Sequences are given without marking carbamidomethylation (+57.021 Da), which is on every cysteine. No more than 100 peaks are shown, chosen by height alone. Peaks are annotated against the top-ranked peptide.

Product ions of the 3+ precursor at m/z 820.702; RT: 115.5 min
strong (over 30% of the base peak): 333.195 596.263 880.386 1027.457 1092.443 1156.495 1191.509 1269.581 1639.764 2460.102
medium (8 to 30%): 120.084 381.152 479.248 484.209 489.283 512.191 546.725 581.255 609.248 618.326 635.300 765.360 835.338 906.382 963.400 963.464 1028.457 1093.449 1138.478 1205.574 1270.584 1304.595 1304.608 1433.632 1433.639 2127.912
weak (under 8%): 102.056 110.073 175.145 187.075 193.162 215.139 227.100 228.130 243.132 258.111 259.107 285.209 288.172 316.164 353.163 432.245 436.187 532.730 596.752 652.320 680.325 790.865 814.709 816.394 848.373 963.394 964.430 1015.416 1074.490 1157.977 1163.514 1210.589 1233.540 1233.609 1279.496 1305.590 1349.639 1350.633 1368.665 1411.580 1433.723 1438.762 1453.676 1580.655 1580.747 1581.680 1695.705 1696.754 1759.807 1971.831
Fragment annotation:
- y2, 333.195
- y4, 489.283
- y5, 618.326
- y6, 765.360
- y7, 880.386
- y8, 1027.457
- y9, 1156.495
- y10, 1269.581
- y10++, 635.300
- y11, 1368.665
- b4, 381.152
- b5, 512.191
- b6, 609.248
- b8, 835.338
- b9, 906.382
- b10, 963.400
- b11, 1092.443
- b11++, 546.725
- b12, 1191.509
- b12++, 596.263
- b13, 1304.595
- b14, 1433.639
- b15++, 790.865
- b16, 1695.705
- b16++, 848.373
- b18, 1971.831
- b20, 2127.912
- y2-NH3, 316.164
- y7-CH4SO, 816.394
- y8-CH4SO, 963.464
- y9-H2O, 1138.478
- a6, 581.255
- a12, 1163.514
- precursor-H2O+++, 814.709
- precursor, 2460.102
- LE-CO internal, 215.139
- LE internal, 243.132
- EAG internal, 258.111
- imm. E, 102.056
- imm. H, 110.073
- y8 13C, 1028.457
- b11 13C, 1093.449
- y10 13C, 1270.584
- b13 13C, 1305.590
Rank 1: DGAHMPPEAGEVLEFDM(ox)EGVWK
Chance of being right: 99%
PTMs: oxidation on M17
Elemental formula: C108H158N26O36S2
Calculated monoisotopic mass: 2459.0773 Da
Bond coverage: 15 of 21
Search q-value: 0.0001
Precursor neutral mass: 2459.084 Da

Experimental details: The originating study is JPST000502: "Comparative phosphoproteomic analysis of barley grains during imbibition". The study asks how after-ripening, which reduces grain dormancy, changes phosphosignaling in barley embryos during water imbibition. Freshly harvested and after-ripened half-grains were imbibed for 0, 1, 3 and 10 h, and the phosphoproteomes of the dissected embryos were compared. Proteins were proteolysed with trypsin. Instrument used: TripleTOF 5600.